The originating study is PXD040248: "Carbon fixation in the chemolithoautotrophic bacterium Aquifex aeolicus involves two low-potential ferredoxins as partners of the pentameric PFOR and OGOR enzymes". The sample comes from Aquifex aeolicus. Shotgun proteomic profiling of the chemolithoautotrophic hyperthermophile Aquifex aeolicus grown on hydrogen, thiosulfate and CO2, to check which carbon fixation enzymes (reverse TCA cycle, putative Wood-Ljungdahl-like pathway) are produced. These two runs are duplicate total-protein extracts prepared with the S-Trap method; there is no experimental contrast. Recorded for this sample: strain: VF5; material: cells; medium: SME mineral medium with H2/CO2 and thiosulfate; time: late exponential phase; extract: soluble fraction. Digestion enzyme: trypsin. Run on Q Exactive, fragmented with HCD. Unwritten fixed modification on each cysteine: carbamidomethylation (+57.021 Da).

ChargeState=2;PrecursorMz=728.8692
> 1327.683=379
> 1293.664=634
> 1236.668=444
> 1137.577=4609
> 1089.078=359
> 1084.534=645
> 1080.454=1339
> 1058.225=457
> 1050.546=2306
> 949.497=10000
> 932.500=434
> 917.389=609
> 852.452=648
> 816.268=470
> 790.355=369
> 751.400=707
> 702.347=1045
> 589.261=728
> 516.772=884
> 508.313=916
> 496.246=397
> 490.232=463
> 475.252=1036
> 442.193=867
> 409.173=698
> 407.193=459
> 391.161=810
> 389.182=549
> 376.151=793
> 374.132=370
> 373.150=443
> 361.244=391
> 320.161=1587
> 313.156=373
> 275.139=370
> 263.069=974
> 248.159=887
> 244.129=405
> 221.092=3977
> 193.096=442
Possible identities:
1. YGVSTPTNEFITK (confident, 99%)
PTMs: none
Formula: C66H101N15O22
Theoretical neutral mass: 1455.7246 Da
Explained intensity: 79%
Protein's organism: Aquifex aeolicus
Neutral mass: 1455.724 Da
Order taken from the database: N8-E9, T12-K13
Ion assignments: 248.16 [y2], 361.24 [y3], 508.31 [y4], 751.40 [y6], 852.45 [y7], 949.50 [y8], 475.25 [y8 2+], 1050.55 [y9], 1137.58 [y10], 1293.66 [y12], 221.09 [b2], 320.16 [b3], 407.19 [b4], 516.77 [y9-H2O 2+], 389.18 [b4-H2O], 490.23 [b5-H2O], 193.10 [a2], 244.13 [int. GVS], 373.15 [int. NEF-H2O], 391.16 [int. NEF], 442.19 [int. PTNE], 589.26 [int. PTNEF], 702.35 [int. PTNEFI]